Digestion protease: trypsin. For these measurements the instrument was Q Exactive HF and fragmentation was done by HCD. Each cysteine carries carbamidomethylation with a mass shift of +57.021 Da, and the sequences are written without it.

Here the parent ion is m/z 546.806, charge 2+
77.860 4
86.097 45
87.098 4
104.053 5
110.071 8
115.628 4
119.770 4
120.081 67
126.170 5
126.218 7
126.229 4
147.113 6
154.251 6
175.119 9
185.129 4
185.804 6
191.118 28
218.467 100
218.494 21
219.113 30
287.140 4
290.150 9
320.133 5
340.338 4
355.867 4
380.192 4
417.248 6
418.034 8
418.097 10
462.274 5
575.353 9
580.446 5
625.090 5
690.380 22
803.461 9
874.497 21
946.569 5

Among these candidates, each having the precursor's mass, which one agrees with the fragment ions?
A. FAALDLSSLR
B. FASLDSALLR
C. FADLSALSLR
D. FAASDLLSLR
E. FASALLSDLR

Choose A, FAALDLSSLR. The b and y ion matches total 8 for A, 3 for B, 3 for C, 5 for D and 4 for E.

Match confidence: high, 99%
Assigned peaks: {"120.081": "imm(F)", "86.097": "imm(L/I)", "219.113": "b2", "191.118": "a2", "690.380": "y6", "874.497": "y8", "803.461": "y7", "290.150": "b3", "575.353": "y5", "175.119": "y1", "462.274": "y4", "185.129": "int. AL"}